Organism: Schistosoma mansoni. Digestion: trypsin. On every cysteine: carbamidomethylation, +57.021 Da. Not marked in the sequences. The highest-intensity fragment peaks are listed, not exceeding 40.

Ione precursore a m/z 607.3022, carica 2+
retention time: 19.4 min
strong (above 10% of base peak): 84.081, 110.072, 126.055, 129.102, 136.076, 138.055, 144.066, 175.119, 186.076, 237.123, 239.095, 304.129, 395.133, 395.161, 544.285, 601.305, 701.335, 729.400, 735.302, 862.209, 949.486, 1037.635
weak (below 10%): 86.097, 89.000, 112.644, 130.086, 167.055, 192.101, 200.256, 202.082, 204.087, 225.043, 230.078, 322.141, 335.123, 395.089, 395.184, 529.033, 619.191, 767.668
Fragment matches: 175.119: y1 +R | 544.285: y5 | 601.305: y6 +G | 729.400: y7 +K | 949.486: y9 +GY | 322.141: b3 +YTG | 304.129: b3-18 | 237.123: a2 | 202.082: SN internal | 84.081: immonium K-17 | 136.076: immonium Y
Top hit: YTGYKGPASNR, 99%
Monoisotopic mass: 1212.5887 Da; Share of listed intensity explained: 47%; Bond coverage: 6 of 10; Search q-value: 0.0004; Source protein: Putative endoplasmic reticulum oxidoreductin 1 (ERO1) (A0A3Q0KKU1); Residues: 186-196; Stretches of unproven order: Y1-T2, P7-N10